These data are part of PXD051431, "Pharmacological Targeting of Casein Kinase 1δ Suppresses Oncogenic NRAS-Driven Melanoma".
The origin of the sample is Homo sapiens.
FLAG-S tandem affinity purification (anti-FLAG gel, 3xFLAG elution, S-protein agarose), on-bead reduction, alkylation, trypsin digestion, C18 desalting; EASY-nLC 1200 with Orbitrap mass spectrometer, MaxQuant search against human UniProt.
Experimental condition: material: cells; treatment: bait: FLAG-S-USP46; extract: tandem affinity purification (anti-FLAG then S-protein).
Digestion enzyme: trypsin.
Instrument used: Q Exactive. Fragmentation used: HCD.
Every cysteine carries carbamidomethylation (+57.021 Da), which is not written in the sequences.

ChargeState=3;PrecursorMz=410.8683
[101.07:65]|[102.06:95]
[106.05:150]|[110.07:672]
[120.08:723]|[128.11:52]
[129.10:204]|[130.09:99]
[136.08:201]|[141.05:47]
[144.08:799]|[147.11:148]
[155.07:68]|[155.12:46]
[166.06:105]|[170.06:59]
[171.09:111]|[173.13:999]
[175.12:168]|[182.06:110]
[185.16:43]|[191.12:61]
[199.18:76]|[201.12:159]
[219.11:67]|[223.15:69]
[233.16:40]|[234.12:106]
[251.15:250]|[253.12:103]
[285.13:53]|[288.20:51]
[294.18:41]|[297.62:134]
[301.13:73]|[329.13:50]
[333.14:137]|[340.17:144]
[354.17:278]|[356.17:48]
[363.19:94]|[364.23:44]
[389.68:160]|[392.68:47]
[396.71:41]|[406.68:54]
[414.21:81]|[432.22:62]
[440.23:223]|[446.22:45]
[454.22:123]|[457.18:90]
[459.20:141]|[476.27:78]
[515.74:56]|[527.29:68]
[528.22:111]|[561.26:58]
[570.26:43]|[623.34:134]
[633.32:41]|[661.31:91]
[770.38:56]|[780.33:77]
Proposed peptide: SLLHGDFHAFS (confidence 95%)
PTMs: none | Chemical formula: C57H79N15O16 | Precursor error: +0.1 ppm | Bonds covered: 7 of 10 | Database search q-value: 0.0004 | Source protein: Amino acid transporter heavy chain SLC3A2 (SLC3A2, P08195) | Protein's organism: Homo sapiens | Termini: one end was not made by the enzyme
Matched peaks: 106.05 is y1+, 110.07 is imm. H, 120.08 is imm. F, 173.13 is a2+, 201.12 is b2+, 253.12 is y2+, 356.17 is internal-FHA, 364.23 is internal-LLH, 454.22 is b8++, 457.18 is internal-HGDF, 459.20 is y8++, 515.74 is y9++, 770.38 is b7+, 780.33 is y7+